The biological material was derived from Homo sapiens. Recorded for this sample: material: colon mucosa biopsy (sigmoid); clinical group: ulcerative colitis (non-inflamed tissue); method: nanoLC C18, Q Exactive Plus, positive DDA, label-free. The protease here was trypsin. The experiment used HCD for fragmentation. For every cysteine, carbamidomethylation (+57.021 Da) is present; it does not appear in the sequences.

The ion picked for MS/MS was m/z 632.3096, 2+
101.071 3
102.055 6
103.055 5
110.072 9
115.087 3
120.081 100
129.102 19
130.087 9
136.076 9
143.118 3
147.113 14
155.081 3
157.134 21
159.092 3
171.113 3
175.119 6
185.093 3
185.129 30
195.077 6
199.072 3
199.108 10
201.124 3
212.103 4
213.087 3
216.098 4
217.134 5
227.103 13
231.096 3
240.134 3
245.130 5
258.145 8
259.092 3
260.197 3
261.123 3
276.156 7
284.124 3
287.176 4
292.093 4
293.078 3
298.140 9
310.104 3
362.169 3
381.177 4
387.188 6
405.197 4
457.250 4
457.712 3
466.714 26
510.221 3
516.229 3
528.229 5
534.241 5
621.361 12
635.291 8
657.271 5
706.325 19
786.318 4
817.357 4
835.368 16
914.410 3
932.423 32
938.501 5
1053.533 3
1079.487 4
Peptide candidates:
1. LAFPEATEEEK [0.99]
Modified residues: none
Precursor error: +1.3 ppm
Explained intensity: 75%
Species: Homo sapiens
Precursor neutral mass: 1262.605 Da
Matched peaks:
101.071 3 n/a
102.055 6 immonium E
103.055 5 n/a
110.072 9 n/a
115.087 3 n/a
120.081 100 immonium F
129.102 19 y1-H2O
130.087 9 y1-NH3
136.076 9 n/a
143.118 3 n/a
147.113 14 y1
155.081 3 n/a
157.134 21 a2
159.092 3 n/a
171.113 3 n/a
175.119 6 n/a
185.093 3 n/a
185.129 30 b2
195.077 6 n/a
199.072 3 n/a
199.108 10 internal PE-CO
201.124 3 n/a
212.103 4 n/a
213.087 3 internal TE-H2O
216.098 4 n/a
217.134 5 internal FP-CO
227.103 13 internal PE
231.096 3 internal TE
240.134 3 n/a
245.130 5 internal FP
258.145 8 y2-H2O
259.092 3 internal EE
260.197 3 n/a
261.123 3 n/a
276.156 7 y2
284.124 3 n/a
287.176 4 n/a
292.093 4 n/a
293.078 3 n/a
298.140 9 internal PEA
310.104 3 n/a
362.169 3 n/a
381.177 4 n/a
387.188 6 y3-H2O
405.197 4 y3
457.250 4 n/a
457.712 3 y8-H2O(2+)
466.714 26 y8(2+)
510.221 3 n/a
516.229 3 y4-H2O
528.229 5 internal PEATE
534.241 5 y4
621.361 12 n/a
635.291 8 y5
657.271 5 internal PEATEE
706.325 19 y6
786.318 4 n/a
817.357 4 y7-H2O
835.368 16 y7
914.410 3 y8-H2O
932.423 32 y8
938.501 5 n/a
1053.533 3 n/a
1079.487 4 y9